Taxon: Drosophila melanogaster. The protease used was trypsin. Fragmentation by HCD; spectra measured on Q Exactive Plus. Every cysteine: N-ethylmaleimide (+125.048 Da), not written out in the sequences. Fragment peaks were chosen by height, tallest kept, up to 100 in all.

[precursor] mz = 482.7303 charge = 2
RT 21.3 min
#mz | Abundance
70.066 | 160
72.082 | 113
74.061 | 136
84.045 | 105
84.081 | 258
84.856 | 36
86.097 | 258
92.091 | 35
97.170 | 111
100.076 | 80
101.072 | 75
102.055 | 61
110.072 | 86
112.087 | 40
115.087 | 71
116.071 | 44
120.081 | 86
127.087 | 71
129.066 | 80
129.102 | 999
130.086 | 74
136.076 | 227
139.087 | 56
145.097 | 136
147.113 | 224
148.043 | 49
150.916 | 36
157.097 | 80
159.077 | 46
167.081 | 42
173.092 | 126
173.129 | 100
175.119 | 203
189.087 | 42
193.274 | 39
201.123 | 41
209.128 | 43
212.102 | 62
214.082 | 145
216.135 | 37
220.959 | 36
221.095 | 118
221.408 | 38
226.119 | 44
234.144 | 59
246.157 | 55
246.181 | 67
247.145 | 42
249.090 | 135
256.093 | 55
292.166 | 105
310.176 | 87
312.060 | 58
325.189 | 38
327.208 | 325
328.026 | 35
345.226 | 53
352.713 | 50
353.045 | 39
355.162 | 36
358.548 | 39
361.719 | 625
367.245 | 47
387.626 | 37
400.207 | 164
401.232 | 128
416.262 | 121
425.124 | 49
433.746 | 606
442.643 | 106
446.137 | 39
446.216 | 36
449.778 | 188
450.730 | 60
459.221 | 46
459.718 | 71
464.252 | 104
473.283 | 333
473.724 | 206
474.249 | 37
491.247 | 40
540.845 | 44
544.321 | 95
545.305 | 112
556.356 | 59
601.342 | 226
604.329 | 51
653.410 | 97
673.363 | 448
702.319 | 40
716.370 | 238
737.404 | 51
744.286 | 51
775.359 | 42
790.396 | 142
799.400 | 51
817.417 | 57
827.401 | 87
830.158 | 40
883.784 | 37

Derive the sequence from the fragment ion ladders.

Since the precursor at m/z 482.7303 has charge 2+, its neutral mass is 963.446 Da.

With water plus a proton (19.018) as the starting point, the y ladder from the C-terminus reads:
y1 175.119: +156.101 = R
y2 246.157: +71.038 = A
y3 345.226: +99.069 = V
y4 416.262: +71.036 = A
y5 473.283: +57.021 = G
y6 544.321: +71.038 = A
y7 601.342: +57.021 = G
y8 716.370: +115.028 = D
y9 817.417: +101.047 = T
MH+ - last y ion: 147.04 = M(+15.99)

The sequence assigned to this spectrum is M[+15.9949]TDGAGAVAR, and its computed mass is 963.444 Da.

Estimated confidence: 99%
Fragment ions:
m/z 473.28: y5
m/z 716.37: y8
m/z 601.34: y7
m/z 473.72: precursor-H2O 2+
m/z 175.12: y1
m/z 400.21: y9-H2O 2+
m/z 74.06: imm(T)
m/z 249.09: b2
m/z 416.26: y4
m/z 221.10: a2
m/z 72.08: imm(V)
m/z 544.32: y6
m/z 450.73: precursor-CH4SO 2+
m/z 817.42: y9
m/z 246.16: y2
m/z 345.23: y3
m/z 799.40: y9-H2O
m/z 112.09: imm(R-NH3)